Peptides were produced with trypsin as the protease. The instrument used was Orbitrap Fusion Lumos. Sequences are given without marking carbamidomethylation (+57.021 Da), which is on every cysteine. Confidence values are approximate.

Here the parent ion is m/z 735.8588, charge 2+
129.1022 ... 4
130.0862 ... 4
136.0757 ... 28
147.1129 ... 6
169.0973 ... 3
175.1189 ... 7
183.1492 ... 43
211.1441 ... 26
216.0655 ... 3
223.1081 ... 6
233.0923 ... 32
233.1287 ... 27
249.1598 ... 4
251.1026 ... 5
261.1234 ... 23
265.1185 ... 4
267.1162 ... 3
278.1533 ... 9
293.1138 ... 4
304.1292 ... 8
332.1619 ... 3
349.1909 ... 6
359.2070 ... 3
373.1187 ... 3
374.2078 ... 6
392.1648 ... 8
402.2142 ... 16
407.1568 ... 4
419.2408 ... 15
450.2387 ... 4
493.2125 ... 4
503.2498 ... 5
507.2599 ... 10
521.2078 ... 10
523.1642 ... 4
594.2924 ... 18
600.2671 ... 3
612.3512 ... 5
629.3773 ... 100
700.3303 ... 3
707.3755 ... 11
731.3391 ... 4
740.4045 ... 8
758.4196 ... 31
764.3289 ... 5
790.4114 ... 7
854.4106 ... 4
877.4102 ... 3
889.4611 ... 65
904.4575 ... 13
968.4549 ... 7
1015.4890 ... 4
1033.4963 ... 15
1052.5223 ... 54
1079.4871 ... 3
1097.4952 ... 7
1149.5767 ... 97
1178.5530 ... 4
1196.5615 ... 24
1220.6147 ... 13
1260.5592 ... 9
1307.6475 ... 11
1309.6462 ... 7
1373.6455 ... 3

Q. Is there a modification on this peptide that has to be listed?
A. No, there is none to report.

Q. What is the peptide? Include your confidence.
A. YSAPYMEPLPFR
Certainty: 99%

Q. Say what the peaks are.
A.
m/z 175.1189: y1
m/z 419.2408: y3
m/z 629.3773: y5
m/z 758.4196: y6
m/z 889.4611: y7
m/z 1052.5223: y8
m/z 1149.5767: y9
m/z 1220.6147: y10
m/z 1307.6475: y11
m/z 251.1026: b2
m/z 402.2142: y3-17
m/z 612.3512: y5-17
m/z 740.4045: y6-18
m/z 233.0923: b2-18
m/z 304.1292: b3-18
m/z 223.1081: a2
m/z 169.0973: internal-AP
m/z 183.1492: internal-PL-28
m/z 211.1441: internal-PL
m/z 233.1287: internal-PY-28
m/z 261.1234: internal-PY
m/z 332.1619: internal-APY
m/z 392.1648: internal-PYM
m/z 521.2078: internal-PYME
m/z 731.3391: internal-PYMEPL
m/z 136.0757: imm. Y